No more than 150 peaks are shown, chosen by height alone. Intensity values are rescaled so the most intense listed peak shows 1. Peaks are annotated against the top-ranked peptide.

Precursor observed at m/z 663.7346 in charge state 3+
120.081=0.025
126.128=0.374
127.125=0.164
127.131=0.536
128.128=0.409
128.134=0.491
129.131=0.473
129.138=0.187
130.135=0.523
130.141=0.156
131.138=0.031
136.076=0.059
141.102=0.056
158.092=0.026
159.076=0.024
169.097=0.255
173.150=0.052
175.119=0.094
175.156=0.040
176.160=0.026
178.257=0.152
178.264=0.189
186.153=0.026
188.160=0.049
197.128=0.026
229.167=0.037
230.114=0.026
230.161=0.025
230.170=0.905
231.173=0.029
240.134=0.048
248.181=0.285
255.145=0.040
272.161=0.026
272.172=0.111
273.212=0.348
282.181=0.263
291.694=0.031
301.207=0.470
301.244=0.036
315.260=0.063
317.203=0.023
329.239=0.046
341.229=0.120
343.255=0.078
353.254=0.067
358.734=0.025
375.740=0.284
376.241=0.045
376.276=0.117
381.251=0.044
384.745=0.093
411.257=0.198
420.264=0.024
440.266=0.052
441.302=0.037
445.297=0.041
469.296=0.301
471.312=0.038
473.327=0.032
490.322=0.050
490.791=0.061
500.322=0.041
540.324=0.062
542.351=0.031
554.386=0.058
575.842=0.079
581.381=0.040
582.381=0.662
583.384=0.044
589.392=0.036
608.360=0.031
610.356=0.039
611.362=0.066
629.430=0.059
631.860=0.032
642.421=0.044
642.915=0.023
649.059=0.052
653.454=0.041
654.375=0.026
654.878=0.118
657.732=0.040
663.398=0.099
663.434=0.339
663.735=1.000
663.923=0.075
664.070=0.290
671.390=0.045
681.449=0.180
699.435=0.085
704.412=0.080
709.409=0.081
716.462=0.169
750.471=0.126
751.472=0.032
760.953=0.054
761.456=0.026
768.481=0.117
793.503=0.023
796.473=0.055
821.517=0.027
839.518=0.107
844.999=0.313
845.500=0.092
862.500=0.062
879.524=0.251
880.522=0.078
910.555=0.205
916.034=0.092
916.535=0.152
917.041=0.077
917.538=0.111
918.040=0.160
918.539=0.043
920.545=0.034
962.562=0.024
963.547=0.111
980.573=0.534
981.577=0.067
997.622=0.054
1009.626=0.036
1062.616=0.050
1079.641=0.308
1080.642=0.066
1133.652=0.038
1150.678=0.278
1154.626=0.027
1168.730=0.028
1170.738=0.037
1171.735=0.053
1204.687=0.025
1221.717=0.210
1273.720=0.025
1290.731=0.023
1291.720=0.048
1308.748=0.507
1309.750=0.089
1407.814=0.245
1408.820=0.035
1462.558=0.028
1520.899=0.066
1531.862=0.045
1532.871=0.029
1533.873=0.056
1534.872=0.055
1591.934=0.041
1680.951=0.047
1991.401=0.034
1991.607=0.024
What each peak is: reporter ion (126.128), reporter ion (127.125), reporter ion (127.131), reporter ion (128.128), reporter ion (128.134), reporter ion (129.131), reporter ion (129.138), reporter ion (130.135), reporter ion (130.141), reporter ion (131.138), immonium Y (136.076), internal-PA-CO (141.102), y1-NH3 (158.092), internal-SA (159.076), internal-PA (169.097), y1 (175.119), internal-SAA (230.114), tag ion (230.170), tag ion iso1 (231.173), y2-NH3 (255.145), internal-AVT (272.161), y2 (272.172), a1 (273.212), internal-PAL (282.181), b1 (301.207), y4^2 (358.734), internal-PALV (381.251), y5^2 (440.266), a3 (441.302), internal-SK[+229.1629] (445.297), b3 (469.296), y6^2 (490.791), y7^2 (540.324), internal-SK[+229.1629]P (542.351), a4 (554.386), y8^2 (575.842), b4 (582.381), b4 iso1 (583.384), internal-YSK[+229.1629] (608.360), y9^2 (611.362), y3 (629.430), a5 (653.454), y10^2 (654.878), prec-H2O^3 (657.732), prec^3 (663.735), prec^3 iso1 (664.070), b5 (681.449), y4-NH3 (699.435), y11^2 (704.412), internal-TYSK[+229.1629] (709.409), y4 (716.462), b6-H2O (750.471), b6-H2O iso1 (751.472), y12^2 (760.953), y12^2 iso1 (761.456), b6 (768.481), y13^2 (796.473), b7 (839.518), y14^2 (844.999), y14^2 iso1 (845.500), y5-NH3 (862.500), y5 (879.524), y5 iso1 (880.522), b8 (910.555), y6-H2O (962.562), y6-NH3 (963.547), y6 (980.573), y6 iso1 (981.577), b9 (1009.626), y7-NH3 (1062.616), y7 (1079.641), y7 iso1 (1080.642), y8-NH3 (1133.652), y8 (1150.678), y9-NH3 (1204.687), y9 (1221.717), y10-H2O (1290.731), y10-NH3 (1291.720), y10 (1308.748), y10 iso1 (1309.750), y11 (1407.814), y11 iso1 (1408.820), y12 (1520.899), y13 (1591.934)
Suggested sequence: [+229.1629]-APALVSAAVTYSK[+229.1629]PR, 99%
Modifications: a TMT 6/10/11-plex tag on the N-terminus and a TMT 6/10/11-plex tag on K13; Elemental formula: C85[13C]8H155N21[15N]2O24; Calculated mass: 1988.1824 Da; Share of listed intensity explained: 76%; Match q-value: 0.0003; Observed mass: 1988.182 Da; Order taken from the database: none

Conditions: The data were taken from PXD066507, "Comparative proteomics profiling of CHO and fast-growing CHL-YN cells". The sample was prepared from Cricetulus griseus. Sample conditions: tmt channels: CHO-K1-IgG cells, CHL-YN-IgG cells, lung tissue (triplicates); fraction: 23. Digestion: trypsin. Acquisition: HCD on Orbitrap Fusion Lumos.